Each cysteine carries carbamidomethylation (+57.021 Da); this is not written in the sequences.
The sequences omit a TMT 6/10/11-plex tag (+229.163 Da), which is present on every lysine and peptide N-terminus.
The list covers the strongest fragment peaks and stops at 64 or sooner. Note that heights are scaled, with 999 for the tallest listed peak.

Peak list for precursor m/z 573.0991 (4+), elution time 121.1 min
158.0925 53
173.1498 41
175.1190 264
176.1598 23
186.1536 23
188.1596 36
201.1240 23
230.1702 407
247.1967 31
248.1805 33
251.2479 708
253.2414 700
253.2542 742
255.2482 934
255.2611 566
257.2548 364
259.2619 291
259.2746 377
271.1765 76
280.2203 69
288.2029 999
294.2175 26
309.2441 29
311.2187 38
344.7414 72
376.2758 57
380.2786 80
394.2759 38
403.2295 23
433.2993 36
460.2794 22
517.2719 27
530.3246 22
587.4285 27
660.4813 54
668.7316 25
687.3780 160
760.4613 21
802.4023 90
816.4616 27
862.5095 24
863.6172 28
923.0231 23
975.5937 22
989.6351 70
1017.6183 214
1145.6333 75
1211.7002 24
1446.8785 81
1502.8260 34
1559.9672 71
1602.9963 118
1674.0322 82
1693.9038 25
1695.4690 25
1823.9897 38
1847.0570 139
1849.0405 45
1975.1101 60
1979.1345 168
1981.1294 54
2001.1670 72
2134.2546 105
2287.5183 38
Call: KTVTEIKDAVNDLR 99%
Error: +0.0 ppm
Intensity explained: 27%
Cleavages seen: 10 of 13
Species: Mytilus galloprovincialis
Order taken from the database: T4-K7
Peak labels: 158.0925: y1-NH3+; 175.1190: y1+; 230.1702: intact tag; 271.1765: y2-NH3+; 288.2029: y2+; 294.2175: b1++; 344.7414: b2++; 394.2759: b3++; 403.2295: y3+; 517.2719: y4+; 587.4285: b1+; 660.4813: a2+; 687.3780: y6+; 802.4023: y7+; 1502.8260: y11+; 1602.9963: b8+; 1674.0322: b9+

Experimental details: Species sampled: Mytilus galloprovincialis. Enzymatic digestion was performed using trypsin. The mass spectrometer used for acquisition was LTQ Orbitrap Elite.